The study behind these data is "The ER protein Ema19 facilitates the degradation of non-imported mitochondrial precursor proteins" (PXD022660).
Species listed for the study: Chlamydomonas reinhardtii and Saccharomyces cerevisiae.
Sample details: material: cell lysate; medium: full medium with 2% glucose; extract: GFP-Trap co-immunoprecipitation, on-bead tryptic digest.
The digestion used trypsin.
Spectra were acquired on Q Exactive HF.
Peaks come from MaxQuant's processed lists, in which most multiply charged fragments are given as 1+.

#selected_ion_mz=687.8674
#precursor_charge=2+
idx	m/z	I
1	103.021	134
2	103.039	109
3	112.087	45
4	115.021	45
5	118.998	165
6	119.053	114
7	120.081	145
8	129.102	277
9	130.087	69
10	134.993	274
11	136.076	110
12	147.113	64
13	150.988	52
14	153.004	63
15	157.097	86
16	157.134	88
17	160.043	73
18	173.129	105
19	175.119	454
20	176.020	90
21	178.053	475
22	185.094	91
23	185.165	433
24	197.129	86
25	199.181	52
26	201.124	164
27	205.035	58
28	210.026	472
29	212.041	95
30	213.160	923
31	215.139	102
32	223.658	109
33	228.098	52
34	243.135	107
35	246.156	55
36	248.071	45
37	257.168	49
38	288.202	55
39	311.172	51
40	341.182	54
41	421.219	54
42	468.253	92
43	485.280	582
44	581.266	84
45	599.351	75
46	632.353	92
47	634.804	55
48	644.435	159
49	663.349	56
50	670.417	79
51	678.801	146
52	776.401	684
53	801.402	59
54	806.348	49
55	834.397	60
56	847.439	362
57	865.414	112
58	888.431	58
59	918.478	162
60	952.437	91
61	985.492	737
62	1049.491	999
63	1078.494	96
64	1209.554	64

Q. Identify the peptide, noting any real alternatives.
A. VLIPSSDIEVM(ox)R [confident]

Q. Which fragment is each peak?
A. {"112.087": "imm R-NH3", "175.119": "y1", "185.165": "a2", "213.160": "b2", "421.219": "y3", "599.351": "y5-CH4SO", "663.349": "y5", "865.414": "y7", "952.437": "y8", "985.492": "y9-CH4SO", "1049.491": "y9"}

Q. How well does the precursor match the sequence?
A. The calculated m/z is 687.8685, so the error is -1.6 ppm.

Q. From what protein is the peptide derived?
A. Serine/threonine-protein kinase TOR2 (TOR2, P32600, Saccharomyces cerevisiae), residues 180 to 191.

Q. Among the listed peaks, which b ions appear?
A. b2.

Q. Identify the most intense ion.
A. It is y9 at m/z 1049.491: the last 9 residues (PSSDIEVMR), charge 1+.